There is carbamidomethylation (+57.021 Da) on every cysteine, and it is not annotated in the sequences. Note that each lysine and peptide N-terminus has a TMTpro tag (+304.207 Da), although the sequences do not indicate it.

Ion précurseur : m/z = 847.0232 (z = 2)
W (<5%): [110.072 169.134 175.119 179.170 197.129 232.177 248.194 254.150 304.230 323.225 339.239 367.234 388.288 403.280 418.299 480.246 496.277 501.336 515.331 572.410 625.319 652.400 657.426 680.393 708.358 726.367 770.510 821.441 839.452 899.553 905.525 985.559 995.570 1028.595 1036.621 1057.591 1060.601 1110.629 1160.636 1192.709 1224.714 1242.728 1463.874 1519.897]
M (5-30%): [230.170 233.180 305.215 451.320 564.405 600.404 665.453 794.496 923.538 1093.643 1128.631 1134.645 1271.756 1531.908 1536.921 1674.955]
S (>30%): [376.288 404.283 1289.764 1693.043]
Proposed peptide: VPVGLEETLK
How sure: high, 99%
Could also be: -
Modifications: only the fixed ones
Formula: C65[13C]14H135N13[15N]4O22
Monoisotopic mass: 1692.0319 Da
Precursor mass error: -0.0 ppm
Bond coverage: 9 of 9
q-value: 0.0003
Protein match: Alpha-2-macroglobulin-like protein 1 (LOC103063139, A0A9F5J6T7)
Position in protein: 517-526
Organism: Python bivittatus
Identified fragments: y1 at 451.320 | y2 at 564.405 | y3 at 665.453 | y4 at 794.496 | y5 at 923.538 | y6 at 1036.621 | y7 at 1093.643 | y8 at 1192.709 | y9 at 1289.764 | b1 at 404.283 | b2 at 501.336 | b3 at 600.404 | b4 at 657.426 | b5 at 770.510 | b6 at 899.553 | b7 at 1028.595 | b9 at 1242.728 | y5-H2O at 905.525 | y9-H2O at 1271.756 | b9-H2O at 1224.714 | a1 at 376.288 | a3 at 572.410 | prec at 1693.043 | internal PV-CO at 169.134 | internal PV at 197.129 | internal PVG at 254.150 | internal PVGL at 367.234 | internal PVGLE at 496.277 | internal PVGLEE at 625.319 | cleaved tag at 305.215

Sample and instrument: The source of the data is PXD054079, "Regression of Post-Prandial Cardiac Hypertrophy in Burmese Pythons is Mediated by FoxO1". This one is from Python bivittatus. Protease: trypsin. Analysis was carried out on Q Exactive HF-X. Multiply charged fragments may be listed at their singly charged m/z, since the data were charge-deconvoluted.